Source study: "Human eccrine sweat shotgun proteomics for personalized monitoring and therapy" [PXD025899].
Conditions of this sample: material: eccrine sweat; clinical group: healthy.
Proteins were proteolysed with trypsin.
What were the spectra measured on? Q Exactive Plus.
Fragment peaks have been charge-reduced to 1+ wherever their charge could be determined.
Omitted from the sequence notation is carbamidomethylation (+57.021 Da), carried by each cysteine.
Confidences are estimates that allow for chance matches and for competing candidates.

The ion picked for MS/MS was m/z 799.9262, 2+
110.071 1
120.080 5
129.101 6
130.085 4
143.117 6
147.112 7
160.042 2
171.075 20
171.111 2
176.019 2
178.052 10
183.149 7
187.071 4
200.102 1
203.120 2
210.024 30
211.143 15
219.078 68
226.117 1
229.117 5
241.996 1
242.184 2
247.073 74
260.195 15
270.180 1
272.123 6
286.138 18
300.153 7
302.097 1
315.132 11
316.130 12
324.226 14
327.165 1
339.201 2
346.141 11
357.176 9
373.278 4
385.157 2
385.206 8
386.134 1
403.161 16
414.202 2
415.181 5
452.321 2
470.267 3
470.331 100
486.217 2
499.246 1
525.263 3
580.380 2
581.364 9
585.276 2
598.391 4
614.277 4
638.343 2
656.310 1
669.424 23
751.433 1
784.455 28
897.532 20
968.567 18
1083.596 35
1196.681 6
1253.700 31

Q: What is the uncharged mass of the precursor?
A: 1597.838 Da [(m/z − 1.00728) × 2].

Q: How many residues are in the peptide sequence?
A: Length: 15 residues.

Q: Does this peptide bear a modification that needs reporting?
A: No reportable modification.

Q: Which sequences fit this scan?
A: DMVGLDALDAQPLLK [confident]

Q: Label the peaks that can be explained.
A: 147.112 = y1; 260.195 = y2; 373.278 = y3; 470.331 = y4; 598.391 = y5; 669.424 = y6; 784.455 = y7; 897.532 = y8; 968.567 = y9; 1083.596 = y10; 1196.681 = y11; 1253.700 = y12; 247.073 = b2; 346.141 = b3; 403.161 = b4; 129.101 = y1-H2O; 130.085 = y1-NH3; 242.184 = y2-H2O; 452.321 = y4-H2O; 581.364 = y5-NH3; 219.078 = a2; 143.117 = int(GL-CO); 171.111 = int(GL); 183.149 = int(PL-CO); 187.071 = int(DA); 200.102 = int(AQ); 211.143 = int(PL); 226.117 = int(QP); 229.117 = int(LD); 270.180 = int(VGL); 286.138 = int(GLD); 300.153 = int(LDA); 324.226 = int(PLL); 339.201 = int(QPL); 357.176 = int(GLDA); 385.206 = int(VGLD); 415.181 = int(DALD)

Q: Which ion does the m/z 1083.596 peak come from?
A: m/z 1083.596 is assigned as y10, that is, the last 10 residues (DALDAQPLLK), charge 1+.